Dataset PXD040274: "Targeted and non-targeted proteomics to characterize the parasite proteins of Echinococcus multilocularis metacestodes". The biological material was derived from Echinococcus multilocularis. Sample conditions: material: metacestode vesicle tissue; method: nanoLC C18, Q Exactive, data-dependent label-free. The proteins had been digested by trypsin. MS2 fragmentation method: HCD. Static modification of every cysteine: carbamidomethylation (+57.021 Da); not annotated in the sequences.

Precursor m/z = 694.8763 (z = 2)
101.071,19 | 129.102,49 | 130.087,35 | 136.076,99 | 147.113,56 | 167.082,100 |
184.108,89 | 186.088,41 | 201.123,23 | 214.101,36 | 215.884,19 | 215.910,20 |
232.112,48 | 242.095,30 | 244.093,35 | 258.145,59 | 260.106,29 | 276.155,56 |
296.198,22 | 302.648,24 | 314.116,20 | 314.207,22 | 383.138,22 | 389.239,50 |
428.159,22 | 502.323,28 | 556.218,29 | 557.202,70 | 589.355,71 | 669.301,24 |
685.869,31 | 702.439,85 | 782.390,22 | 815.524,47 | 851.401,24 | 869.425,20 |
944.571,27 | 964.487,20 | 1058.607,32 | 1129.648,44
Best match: QMANEILSLLEK
Estimated probability: 99%
Share of listed intensity explained: 72%
Cleavages seen: 10 of 11
From protein: 14-3-3 protein epsilon (EmuJ_000231300, A0A087W1V5)
Protein positions: 99-110
Observed mass: 1387.738 Da
Peak assignments: 101.071 [a(1)] | 129.102 [y(1)-H2O] | 130.087 [y(1)-NH3] | 147.113 [y(1)] | 186.088 [int(AN)] | 201.123 [int(LS)] | 232.112 [a(2)] | 242.095 [b(2)-H2O] | 244.093 [int(NE)] | 258.145 [y(2)-H2O] | 260.106 [b(2)] | 276.155 [y(2)] | 296.198 [int(ILS-H2O)] | 314.116 [b(3)-NH3] | 314.207 [int(ILS)] | 389.239 [y(3)] | 428.159 [b(4)-NH3] | 502.323 [y(4)] | 556.218 [b(5)-H2O] | 557.202 [b(5)-NH3] | 589.355 [y(5)] | 669.301 [b(6)-H2O] | 685.869 [prec-H2O++] | 702.439 [y(6)] | 782.390 [b(7)-H2O] | 815.524 [y(7)] | 869.425 [b(8)-H2O] | 944.571 [y(8)] | 1058.607 [y(9)] | 1129.648 [y(10)]